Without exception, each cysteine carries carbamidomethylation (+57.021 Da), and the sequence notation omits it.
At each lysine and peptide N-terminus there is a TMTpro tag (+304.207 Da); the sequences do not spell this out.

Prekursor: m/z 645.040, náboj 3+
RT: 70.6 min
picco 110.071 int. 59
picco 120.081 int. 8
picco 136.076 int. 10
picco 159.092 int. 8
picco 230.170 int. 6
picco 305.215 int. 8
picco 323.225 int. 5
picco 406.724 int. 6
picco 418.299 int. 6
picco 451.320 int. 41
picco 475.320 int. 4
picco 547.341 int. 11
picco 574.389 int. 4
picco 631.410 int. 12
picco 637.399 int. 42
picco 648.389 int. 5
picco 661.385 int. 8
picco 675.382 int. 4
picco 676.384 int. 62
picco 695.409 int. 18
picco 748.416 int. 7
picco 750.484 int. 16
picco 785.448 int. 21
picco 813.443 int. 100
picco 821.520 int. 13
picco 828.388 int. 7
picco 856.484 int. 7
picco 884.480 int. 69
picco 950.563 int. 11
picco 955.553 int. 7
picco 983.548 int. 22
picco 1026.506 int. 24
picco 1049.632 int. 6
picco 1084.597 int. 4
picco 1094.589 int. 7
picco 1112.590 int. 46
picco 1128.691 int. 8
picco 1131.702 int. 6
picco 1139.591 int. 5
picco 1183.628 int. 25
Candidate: LEEHAVEALWK (prob. 99%)
Intensity explained: 81%; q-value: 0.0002; Precursor neutral mass: 1932.098 Da; Residues whose order the peaks leave open: none
Assignments: immonium H 110.071 | immonium W 159.092 | whole tag 305.215 | b1 418.299 | y1 451.320 | b2 547.341 | y2 637.399 | a3 648.389 | b3 676.384 | y3 750.484 | a4 785.448 | b4 813.443 | y4 821.520 | a5 856.484 | b5 884.480 | y5 950.563 | a6 955.553 | b6 983.548 | y6 1049.632 | a7 1084.597 | b7-18 1094.589 | b7 1112.590 | b8 1183.628

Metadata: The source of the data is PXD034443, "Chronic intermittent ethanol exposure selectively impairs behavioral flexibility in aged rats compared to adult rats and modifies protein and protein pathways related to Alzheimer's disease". Organism of origin: Rattus norvegicus. Recorded for this sample: material: hippocampus; time: aged (70 weeks old at start); tmt mix: ethanol gavage and water gavage rats; fraction: 1. Cleavage enzyme: trypsin. Analysis was carried out on Q Exactive HF.